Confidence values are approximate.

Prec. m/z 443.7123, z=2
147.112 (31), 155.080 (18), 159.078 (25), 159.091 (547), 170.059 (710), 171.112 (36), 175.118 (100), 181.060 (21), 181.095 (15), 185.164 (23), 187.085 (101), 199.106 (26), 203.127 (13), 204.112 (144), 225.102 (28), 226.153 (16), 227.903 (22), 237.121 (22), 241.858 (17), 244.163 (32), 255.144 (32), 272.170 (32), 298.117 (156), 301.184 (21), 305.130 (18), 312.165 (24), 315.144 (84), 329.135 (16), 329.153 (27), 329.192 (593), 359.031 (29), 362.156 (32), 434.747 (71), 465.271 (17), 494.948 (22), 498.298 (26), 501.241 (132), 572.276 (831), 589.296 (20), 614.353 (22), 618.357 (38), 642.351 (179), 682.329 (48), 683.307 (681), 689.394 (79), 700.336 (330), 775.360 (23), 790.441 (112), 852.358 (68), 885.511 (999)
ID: WQAGDGPR (99%)
Formula: C38H55N13O12 | Theoretical neutral mass: 885.4093 Da | Precursor mass error: +0.8 ppm | Protein match: Acetyl-CoA carboxylase 2 (ACACB, O00763) | Position in protein: 2389-2396 | Organism: Homo sapiens | Peptide ends: one end was not made by the enzyme
Identified fragments:
y1: 175.118
y2: 272.170
y3: 329.192
y5: 501.241
y6: 572.276
y7: 700.336
b2: 315.144
y2-NH3: 255.144
y3-NH3: 312.165
y7-H2O: 682.329
y7-NH3: 683.307
b2-NH3: 298.117
internal GP: 155.080
W immonium: 159.091

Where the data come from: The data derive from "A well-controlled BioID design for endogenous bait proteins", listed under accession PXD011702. Organism(s): Homo sapiens. Conditions of this sample: strain: HCT116; material: cells; treatment: doxorubicin and biotin; dose: doxorubicin 1 µM; biotin 50 µM; time: 24 h; medium: McCoy's 5A with dialyzed FBS; extract: streptavidin enrichment of biotinylated proteins. The digestion used trypsin. Instrument: Q Exactive. These are deconvoluted peaks, so an ion of higher charge, the precursor included, can appear at its 1+ m/z.